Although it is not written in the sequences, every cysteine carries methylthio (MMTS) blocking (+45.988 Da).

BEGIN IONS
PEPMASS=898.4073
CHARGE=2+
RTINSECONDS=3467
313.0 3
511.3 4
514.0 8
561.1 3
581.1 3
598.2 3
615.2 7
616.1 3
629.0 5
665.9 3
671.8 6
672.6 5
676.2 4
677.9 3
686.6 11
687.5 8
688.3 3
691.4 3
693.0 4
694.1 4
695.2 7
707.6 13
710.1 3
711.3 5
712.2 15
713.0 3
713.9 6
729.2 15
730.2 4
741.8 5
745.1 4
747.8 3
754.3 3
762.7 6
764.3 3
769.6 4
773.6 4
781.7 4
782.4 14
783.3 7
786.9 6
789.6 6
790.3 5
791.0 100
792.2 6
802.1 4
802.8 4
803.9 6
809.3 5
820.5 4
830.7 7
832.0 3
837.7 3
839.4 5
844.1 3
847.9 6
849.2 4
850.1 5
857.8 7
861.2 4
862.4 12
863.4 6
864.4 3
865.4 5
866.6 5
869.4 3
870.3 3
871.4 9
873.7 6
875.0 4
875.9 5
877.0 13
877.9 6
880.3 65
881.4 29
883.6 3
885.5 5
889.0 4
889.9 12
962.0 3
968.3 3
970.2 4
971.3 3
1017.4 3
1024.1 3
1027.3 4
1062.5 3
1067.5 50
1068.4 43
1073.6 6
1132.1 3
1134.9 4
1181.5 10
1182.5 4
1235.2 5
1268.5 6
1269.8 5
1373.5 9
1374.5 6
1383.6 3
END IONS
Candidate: TNPTNSNPPYCSLSVR (near certain, 99%)
Mods: only the fixed ones | Chemical formula: C74H118N22O26S2 | Calculated monoisotopic mass: 1794.8029 Da | Mass error: -1.6 ppm | Cleavages seen: 4 of 15 | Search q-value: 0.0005 | Protein: C-type LECtin (hrg-11.2, Q19853) | Precursor neutral mass: 1794.800 Da | Order not fixed by the main ion series: T1-N2, P3-N5, P8-R16
Fragment assignments: 1067.5 -> y9+ | 1181.5 -> y10+ | 1268.5 -> y11+ | 791.0 -> y14++ | 615.2 -> b6+ | 729.2 -> b7+ | 511.3 -> b5-NH3+ | 598.2 -> b6-NH3+ | 711.3 -> b7-H2O+ | 712.2 -> b7-NH3+ | 809.3 -> b8-NH3+ | 616.1 -> b6+ 13C | 730.2 -> b7+ 13C | 1068.4 -> y9+ 13C | 1182.5 -> y10+ 13C

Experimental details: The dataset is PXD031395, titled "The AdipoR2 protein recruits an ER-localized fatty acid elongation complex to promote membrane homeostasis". The study's record names Caenorhabditis elegans and Homo sapiens. Recorded for this sample: material: whole worms; extract: anti-HA immunoprecipitate; method: Orbitrap Fusion, CID ion trap. Digestion was done with trypsin. How were the ions fragmented? By CID. Fragment masses are of low resolution, good to about 0.5 m/z.